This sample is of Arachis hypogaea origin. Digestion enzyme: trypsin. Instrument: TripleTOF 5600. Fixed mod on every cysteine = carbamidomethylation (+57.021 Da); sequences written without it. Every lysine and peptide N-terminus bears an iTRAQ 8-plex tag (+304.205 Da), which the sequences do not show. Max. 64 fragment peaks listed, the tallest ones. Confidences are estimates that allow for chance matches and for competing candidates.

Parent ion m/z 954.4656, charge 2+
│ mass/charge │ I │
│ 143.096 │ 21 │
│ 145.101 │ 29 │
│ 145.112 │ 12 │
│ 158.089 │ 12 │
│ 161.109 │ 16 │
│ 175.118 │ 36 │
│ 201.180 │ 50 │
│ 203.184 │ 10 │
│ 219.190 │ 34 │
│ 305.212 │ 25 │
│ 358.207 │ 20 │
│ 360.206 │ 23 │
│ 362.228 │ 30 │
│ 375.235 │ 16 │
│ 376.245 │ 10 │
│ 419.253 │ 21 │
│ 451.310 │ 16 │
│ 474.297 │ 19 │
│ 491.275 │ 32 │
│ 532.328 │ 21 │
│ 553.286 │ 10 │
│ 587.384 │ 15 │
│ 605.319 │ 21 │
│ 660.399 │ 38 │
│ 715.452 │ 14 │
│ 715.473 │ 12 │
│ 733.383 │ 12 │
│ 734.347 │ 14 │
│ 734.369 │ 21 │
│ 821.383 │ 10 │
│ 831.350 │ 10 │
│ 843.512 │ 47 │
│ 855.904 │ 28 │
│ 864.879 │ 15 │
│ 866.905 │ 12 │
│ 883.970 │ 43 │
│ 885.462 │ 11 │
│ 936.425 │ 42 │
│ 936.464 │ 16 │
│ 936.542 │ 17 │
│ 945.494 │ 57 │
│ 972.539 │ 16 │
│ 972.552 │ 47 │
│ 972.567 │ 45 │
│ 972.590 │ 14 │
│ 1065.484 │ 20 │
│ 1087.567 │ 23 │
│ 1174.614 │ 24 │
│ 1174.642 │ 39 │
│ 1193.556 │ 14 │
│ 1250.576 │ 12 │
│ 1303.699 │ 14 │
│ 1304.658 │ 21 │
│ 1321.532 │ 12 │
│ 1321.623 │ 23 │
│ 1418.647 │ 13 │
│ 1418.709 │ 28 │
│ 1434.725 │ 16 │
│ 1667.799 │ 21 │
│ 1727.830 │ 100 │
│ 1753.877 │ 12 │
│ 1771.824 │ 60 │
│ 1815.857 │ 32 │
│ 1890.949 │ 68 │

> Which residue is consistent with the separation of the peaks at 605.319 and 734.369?
Here the gap is 129.050, a match for glutamate (E) with its residue mass of 129.043.

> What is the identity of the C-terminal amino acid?
R, arginine.

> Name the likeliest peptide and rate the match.
- GENESDEQGAIVTVR (prob. 99%)

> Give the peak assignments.
175.12 (y1), 305.21 (whole tag), 358.21 (y3-NH3), 362.23 (b1), 375.24 (y3), 474.30 (y4), 491.28 (b2), 587.38 (y5), 605.32 (b3), 715.45 (y7), 734.37 (b4), 821.38 (b5), 843.51 (y8), 936.43 (b6), 945.49 (p-H2O++), 972.55 (y9), 1065.48 (b7), 1087.57 (y10), 1174.61 (y11)

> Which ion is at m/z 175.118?
m/z 175.118 is y1: the last residue (R), charge 1+.